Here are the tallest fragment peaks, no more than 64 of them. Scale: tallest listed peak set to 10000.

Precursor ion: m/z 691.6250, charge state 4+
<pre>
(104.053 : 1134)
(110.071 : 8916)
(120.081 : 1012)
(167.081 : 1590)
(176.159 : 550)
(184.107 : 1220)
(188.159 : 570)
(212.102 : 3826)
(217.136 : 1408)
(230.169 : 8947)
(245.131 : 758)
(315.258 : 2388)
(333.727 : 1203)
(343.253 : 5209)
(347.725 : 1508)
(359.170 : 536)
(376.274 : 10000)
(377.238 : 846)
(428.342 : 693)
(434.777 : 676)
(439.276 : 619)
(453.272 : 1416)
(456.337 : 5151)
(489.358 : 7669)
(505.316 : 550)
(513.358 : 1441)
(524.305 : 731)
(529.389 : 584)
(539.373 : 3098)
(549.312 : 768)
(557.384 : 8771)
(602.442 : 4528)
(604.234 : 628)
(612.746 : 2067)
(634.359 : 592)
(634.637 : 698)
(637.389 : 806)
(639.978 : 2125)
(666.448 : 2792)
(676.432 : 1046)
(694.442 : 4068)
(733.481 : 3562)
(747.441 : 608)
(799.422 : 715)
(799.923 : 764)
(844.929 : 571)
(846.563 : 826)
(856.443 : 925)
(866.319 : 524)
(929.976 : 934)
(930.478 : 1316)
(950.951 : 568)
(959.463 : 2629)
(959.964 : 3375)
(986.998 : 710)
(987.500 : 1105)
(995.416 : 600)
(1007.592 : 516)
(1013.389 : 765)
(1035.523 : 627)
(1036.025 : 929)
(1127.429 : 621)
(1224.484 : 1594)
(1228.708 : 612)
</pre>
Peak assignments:
376.27: y1
489.36: y2
602.44: y3
733.48: y4
846.56: y5
799.42: y12^2
856.44: y13^2
929.98: y14^2
987.00: y15^2
1035.52: y16^2
343.25: b1
456.34: b2
557.38: b3
694.44: b4
347.73: b4^2
453.27: b6^2
844.93: b13^2
959.46: b15^2
539.37: b3-H2O
676.43: b4-H2O
950.95: b15-NH3^2
315.26: a1
428.34: a2
529.39: a3
666.45: a4
184.11: int PN-CO
212.10: int PN
217.14: int IM-CO
245.13: int IM
359.17: int PNF
104.05: M immonium
110.07: H immonium
120.08: F immonium
230.17: cleaved tag
799.92: y12^2 13C
930.48: y14^2 13C
959.96: b15^2 13C
987.50: y15^2 13C
1036.03: y16^2 13C
Ranking: {"[+229.1629]-IITHPNFNGNTLDNDIMLIK[+229.1629] with a sodium ion in place of a proton (+21.982 Da) (unlocalised)": "fairly confident"}
Species: Sus scrofa

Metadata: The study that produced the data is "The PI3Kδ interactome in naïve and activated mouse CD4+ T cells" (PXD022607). The sample was taken from Mus musculus. The sample: material: CD4+ T cell blasts; extract: streptavidin affinity purification; mixed: p110δ-AviTag vs control pull-down, unstimulated vs TCR-stimulated. Cleaved with trypsin. Precursors were fragmented using HCD; instrument: Q Exactive Plus.